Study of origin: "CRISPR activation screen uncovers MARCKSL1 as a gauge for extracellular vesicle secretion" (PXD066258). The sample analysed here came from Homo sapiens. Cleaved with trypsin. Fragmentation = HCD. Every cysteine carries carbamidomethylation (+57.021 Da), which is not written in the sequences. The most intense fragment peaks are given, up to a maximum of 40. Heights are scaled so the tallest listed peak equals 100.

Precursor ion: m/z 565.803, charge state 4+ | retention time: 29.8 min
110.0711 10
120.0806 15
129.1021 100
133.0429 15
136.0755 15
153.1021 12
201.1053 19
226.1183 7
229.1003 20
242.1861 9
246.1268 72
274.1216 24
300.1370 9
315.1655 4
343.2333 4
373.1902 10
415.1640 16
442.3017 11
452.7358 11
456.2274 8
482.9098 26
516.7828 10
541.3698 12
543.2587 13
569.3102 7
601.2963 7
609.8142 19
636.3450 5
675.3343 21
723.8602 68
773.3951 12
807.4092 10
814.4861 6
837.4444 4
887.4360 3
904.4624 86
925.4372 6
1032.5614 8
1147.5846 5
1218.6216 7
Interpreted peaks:
636.3450,y5
807.4092,y7 +GN
904.4624,y8 +P
452.7358,y8(2+)
1032.5614,y9 +K
516.7828,y9(2+)
1147.5846,y10 +D
1218.6216,y11 +A
609.8142,y11(2+)
675.3343,y12(2+) +M
723.8602,y13(2+) +P
482.9098,y13(3+)
773.3951,y14(2+) +V
837.4444,y15(2+) +K
274.1216,b2 +CL
373.1902,b3 +V
814.4861,b7
887.4360,y8-17
601.2963,y11-17(2+)
456.2274,b4-18
569.3102,b5-18
133.0429,a1
246.1268,a2
201.1053,int. PM-28
229.1003,int. PM
242.1861,int. LK
300.1370,int. PMA
315.1655,int. ADK
343.2333,int. TLK
415.1640,int. PMAD
442.3017,int. VTLK
543.2587,int. PMADK
120.0806,Imm-F
Likeliest peptide: CLVTLKVPMADKPGNTVNFR
How sure: very strong
Modifications: only the fixed ones | Chemical formula: C99H166N28O28S2 | Matched intensity: 78% | Bonds covered: 12 of 19 | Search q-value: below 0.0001 | Protein: Eukaryotic translation initiation factor 4 gamma 3 (EIF4G3, O43432) | Residues: 815-834 | Observed mass: 2259.183 Da | Residues the ladder does not order: C1-L2, T4-L5, G14-N15, T16-R20